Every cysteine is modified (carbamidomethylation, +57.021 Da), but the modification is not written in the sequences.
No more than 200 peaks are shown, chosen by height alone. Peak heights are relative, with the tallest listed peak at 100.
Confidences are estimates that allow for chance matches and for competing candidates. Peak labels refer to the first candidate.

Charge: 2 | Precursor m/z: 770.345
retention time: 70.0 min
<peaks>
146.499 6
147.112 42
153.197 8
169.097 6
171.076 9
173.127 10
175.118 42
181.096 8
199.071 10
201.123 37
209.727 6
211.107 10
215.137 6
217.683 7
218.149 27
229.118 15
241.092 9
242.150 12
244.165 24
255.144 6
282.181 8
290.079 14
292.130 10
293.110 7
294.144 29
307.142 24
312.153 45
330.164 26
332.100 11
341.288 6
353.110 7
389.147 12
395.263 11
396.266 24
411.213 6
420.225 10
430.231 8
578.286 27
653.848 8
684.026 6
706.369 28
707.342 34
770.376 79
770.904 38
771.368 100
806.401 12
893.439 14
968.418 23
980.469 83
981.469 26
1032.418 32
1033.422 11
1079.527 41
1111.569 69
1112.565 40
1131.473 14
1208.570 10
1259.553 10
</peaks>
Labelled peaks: 147.11 -> y1, 307.14 -> y2, 420.23 -> y3, 578.29 -> y5, 707.34 -> y6, 806.40 -> y7, 893.44 -> y8, 980.47 -> y9, 1079.53 -> y10, 1208.57 -> y11, 332.10 -> b3, 389.15 -> int CEV, 981.47 -> y9 M+1
Matches:
#1 GNCEVSSVEGTLCK	very strong, 99%
Modifications: only the fixed ones | Chemical formula: C60H102N18O25S2 | Theoretical neutral mass: 1538.6705 Da | Explained intensity: 27% | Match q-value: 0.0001 | Measured neutral mass: 1538.675 Da

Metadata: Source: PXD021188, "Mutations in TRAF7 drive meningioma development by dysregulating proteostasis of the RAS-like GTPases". The sample under study is from Homo sapiens. Experimental condition: material: primary meningeal cells; extract: tryptic digest, total proteome. The protease here was trypsin. MS/MS acquired on Q Exactive HF.